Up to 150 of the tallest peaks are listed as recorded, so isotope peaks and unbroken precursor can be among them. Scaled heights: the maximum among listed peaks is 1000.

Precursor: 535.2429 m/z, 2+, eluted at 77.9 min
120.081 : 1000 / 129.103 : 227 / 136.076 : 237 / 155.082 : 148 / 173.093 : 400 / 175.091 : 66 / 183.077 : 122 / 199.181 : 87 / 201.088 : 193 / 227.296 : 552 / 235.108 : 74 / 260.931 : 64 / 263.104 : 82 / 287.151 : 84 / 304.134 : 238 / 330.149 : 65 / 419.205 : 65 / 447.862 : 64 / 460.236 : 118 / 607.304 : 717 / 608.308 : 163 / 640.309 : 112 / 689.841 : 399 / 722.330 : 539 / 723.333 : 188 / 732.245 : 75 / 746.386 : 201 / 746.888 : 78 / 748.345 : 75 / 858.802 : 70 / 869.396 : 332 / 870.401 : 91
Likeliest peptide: EAFDFRPGM
ID confidence: firm, 99%
Mods: none | Formula: C48H68N12O14S | Calculated monoisotopic mass: 1068.4699 Da | Error: +1.3 ppm | Share of listed intensity explained: 67% | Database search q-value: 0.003 | Precursor neutral mass: 1068.471 Da
Explained peaks: [(120.081, "immonium F"), (607.304, "y5"), (722.330, "y6"), (173.093, "a2"), (869.396, "y7"), (304.134, "y3"), (201.088, "b2"), (723.333, "y6 isotope"), (608.308, "y5 isotope"), (155.082, "int. PG"), (183.077, "b2-H2O"), (460.236, "y4"), (870.401, "y7 isotope"), (263.104, "int. FD"), (748.345, "b6-H2O"), (235.108, "int. FD-CO"), (419.205, "int. DFR"), (330.149, "b3-H2O")]

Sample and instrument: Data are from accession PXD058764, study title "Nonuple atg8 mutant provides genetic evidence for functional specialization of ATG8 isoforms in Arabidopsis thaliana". Organism: Arabidopsis thaliana. Conditions of this sample: strain: Col-0; material: seedlings, 7-day-old; extract: streptavidin pull-down of biotinylated proteins, on-bead trypsin digest. Digestion of the proteins employed trypsin. The spectra come from Orbitrap Exploris 480, and fragmentation was by HCD.